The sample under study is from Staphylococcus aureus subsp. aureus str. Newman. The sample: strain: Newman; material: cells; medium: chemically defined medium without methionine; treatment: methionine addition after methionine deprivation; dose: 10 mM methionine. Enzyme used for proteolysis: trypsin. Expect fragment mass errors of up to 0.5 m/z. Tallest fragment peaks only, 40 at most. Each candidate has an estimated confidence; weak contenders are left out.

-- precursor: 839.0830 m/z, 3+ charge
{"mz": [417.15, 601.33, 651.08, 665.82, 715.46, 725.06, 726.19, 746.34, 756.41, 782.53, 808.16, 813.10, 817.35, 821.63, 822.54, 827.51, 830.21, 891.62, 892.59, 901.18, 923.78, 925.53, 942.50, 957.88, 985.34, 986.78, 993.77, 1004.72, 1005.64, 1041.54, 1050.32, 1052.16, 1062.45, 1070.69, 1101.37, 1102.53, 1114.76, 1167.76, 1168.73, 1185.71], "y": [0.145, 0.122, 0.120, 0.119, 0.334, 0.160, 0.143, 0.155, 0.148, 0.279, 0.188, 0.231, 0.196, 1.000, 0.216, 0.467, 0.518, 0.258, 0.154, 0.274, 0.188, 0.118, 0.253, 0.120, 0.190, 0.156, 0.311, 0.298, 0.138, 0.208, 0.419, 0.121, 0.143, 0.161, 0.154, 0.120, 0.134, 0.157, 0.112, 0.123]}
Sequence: EIVHNAGGLLYYDGANLNAIM(ox)DK(+8)
How sure: fairly confident
Lower-ranked matches: none close
PTMs: oxidation on M21 and a heavy SILAC label on K23 | Calculated mass: 2514.2304 Da | Mass error: -1.3 ppm | Backbone bonds with an ion: 10 of 22 | Protein match: Probable glycine dehydrogenase (decarboxylating) subunit 2 (gcvPB, A6QH79) | Position in protein: 234-256 | Precursor neutral mass: 2514.227 Da | Order not fixed by the main ion series: E1-L9, G14-A15, N16-L17, M21-K23
Labelled peaks: 601.33 y5; 715.46 y6; 942.50 y8; 1070.69 y10; 1185.71 y11; 756.41 y13^2; 813.10 y14^2; 891.62 b9; 1004.72 b10; 1167.76 b11; 901.18 b17^2; 993.77 b19^2; 1050.32 b20^2; 925.53 y8-NH3; 1114.76 b21-H2O^2; 892.59 b9 isotope; 1005.64 b10 isotope; 1168.73 b11 isotope